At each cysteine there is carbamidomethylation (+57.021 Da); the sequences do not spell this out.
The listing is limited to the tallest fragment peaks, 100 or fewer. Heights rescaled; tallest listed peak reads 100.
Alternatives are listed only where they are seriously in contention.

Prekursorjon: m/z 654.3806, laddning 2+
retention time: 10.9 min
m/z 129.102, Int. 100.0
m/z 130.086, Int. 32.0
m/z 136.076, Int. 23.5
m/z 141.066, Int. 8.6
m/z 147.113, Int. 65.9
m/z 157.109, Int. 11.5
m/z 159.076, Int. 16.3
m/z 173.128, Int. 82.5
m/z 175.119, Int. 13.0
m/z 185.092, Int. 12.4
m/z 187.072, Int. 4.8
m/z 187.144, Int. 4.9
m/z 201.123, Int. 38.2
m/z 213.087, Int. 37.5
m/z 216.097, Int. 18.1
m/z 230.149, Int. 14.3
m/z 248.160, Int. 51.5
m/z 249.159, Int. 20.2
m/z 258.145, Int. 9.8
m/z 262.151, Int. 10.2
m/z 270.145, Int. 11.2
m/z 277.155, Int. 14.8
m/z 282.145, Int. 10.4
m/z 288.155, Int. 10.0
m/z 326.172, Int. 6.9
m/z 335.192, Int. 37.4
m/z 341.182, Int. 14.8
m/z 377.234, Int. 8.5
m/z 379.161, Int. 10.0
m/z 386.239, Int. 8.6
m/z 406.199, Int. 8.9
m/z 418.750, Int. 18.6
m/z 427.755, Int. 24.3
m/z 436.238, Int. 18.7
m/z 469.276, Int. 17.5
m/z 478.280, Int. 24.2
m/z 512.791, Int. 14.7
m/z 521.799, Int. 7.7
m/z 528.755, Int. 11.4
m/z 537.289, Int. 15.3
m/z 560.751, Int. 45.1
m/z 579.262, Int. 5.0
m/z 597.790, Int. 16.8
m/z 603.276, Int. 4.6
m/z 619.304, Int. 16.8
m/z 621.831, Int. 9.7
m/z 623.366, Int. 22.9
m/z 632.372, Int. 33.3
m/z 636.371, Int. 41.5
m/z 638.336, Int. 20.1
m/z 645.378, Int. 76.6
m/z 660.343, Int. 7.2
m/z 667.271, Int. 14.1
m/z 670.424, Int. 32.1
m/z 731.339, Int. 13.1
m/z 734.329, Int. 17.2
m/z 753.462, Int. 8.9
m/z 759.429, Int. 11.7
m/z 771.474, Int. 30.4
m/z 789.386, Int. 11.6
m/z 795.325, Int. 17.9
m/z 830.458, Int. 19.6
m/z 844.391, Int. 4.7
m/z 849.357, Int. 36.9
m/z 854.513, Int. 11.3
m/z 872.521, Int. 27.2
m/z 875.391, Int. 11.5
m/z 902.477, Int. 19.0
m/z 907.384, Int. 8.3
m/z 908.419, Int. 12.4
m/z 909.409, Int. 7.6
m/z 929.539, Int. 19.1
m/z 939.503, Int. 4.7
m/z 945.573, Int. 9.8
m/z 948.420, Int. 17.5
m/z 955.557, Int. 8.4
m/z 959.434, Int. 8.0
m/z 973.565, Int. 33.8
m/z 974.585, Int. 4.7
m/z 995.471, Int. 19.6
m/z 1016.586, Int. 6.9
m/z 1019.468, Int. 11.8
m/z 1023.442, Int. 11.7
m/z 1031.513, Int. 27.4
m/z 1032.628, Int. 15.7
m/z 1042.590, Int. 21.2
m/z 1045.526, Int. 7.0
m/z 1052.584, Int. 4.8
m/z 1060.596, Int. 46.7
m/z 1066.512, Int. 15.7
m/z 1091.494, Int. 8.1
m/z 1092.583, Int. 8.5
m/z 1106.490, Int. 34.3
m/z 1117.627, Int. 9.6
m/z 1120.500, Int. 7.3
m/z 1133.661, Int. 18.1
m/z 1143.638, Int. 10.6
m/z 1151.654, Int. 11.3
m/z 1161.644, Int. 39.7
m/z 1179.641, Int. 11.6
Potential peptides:
1. RVLTTVTTTSTK | 99%
PTMs: none
Monoisotopic mass: 1306.7456 Da
Cleavages seen: 9 of 11
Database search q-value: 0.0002
Source protein: Uncharacterized protein (AWC38_SpisGene9744, A0A2B4S6T4)
Residues: 103-114
Measured neutral mass: 1306.747 Da
Residues the ladder does not order: T4-V6
Peak assignments:
- y1-H2O, 129.102
- y1-NH3, 130.086
- y1, 147.113
- y2-H2O, 230.149
- y2, 248.160
- y3, 335.192
- b7-H2O^2+, 377.234
- b7^2+, 386.239
- b8-H2O^2+, 427.755
- y4, 436.238
- b9-H2O^2+, 478.280
- b10-H2O^2+, 521.799
- y5, 537.289
- y6, 638.336
- precursor-H2O^2+, 645.378
- b6, 670.424
- b7-H2O, 753.462
- b7, 771.474
- b8-H2O, 854.513
- b8, 872.521
- y9, 939.503
- a9, 945.573
- b9-H2O, 955.557
- b9, 973.565
- b10-H2O, 1042.590
- y10, 1052.584
- b10, 1060.596
- b11-H2O, 1143.638
- y11, 1151.654
- b11, 1161.644
Another precursor seems to contribute: IYELENENKR (2+), giving y1 175.119, b2 277.155, b3 406.199, y5 660.343, y6 789.386, y8 1031.513

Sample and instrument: Biological source: Stylophora pistillata. Sample conditions: material: whole body tissue; treatment: seawater pCO2 ~940 ppm; time: 62 days; medium: seawater at 28 C; method: Q Exactive HF, label-free. The protein sample was treated with trypsin for digestion. Acquired with HCD fragmentation.